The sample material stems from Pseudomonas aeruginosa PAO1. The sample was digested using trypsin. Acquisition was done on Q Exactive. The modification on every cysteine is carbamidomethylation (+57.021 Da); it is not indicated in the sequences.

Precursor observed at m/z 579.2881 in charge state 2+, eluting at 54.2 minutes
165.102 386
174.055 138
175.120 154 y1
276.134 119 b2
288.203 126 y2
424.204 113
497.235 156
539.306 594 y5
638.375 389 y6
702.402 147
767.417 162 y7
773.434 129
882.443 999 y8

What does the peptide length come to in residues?
The peptide has 10 residues.

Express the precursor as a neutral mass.
Take the m/z, subtract 1.00728, multiply what remains by 2, and you get 1156.562 Da.

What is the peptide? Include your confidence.
FQDEVGGHLR
How sure: 99%
Not ruled out: none found

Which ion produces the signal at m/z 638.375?
What appears at m/z 638.375 is y6, namely the last 6 residues (VGGHLR), charge 1+.

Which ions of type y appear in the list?
y1, y2, y5, y6, y7 and y8.

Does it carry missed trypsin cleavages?
No missed sites.

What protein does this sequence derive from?
NADH-quinone oxidoreductase subunit G (nuoG, Q9I0J6), residues 765 to 774.